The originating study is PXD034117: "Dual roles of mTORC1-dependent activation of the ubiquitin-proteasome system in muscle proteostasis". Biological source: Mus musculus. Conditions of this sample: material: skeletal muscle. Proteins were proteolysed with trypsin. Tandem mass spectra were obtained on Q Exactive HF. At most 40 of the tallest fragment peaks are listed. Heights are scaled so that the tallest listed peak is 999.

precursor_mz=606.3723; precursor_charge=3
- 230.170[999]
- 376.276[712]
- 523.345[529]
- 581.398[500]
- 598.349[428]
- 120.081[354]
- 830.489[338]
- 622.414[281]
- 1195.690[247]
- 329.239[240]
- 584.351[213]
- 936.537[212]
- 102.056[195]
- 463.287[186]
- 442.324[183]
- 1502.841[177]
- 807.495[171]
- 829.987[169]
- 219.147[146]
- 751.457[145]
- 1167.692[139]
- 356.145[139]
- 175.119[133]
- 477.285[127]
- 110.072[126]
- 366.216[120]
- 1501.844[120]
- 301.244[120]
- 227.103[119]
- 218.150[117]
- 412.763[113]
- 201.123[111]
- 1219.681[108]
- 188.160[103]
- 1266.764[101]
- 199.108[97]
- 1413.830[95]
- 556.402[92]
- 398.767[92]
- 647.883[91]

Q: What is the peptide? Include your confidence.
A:
- [TMT6plex]-VLRPEELEVFK[TMT6plex], near certain

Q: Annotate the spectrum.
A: 376.276 y1+, 523.345 y2+, 622.414 y3+, 751.457 y4+, 1219.681 y8+, 329.239 b1+, 442.324 b2+, 412.763 b5++, 477.285 b6++, 1195.690 b8+, 598.349 b8++, 647.883 b9++, 581.398 b3-NH3+, 807.495 b5-NH3+, 936.537 b6-NH3+, 301.244 a1+, 1167.692 a8+, 199.108 PE-CO internal, 227.103 PE internal, 356.145 PEE internal, 102.056 imm(E), 120.081 imm(F), 230.170 cleaved tag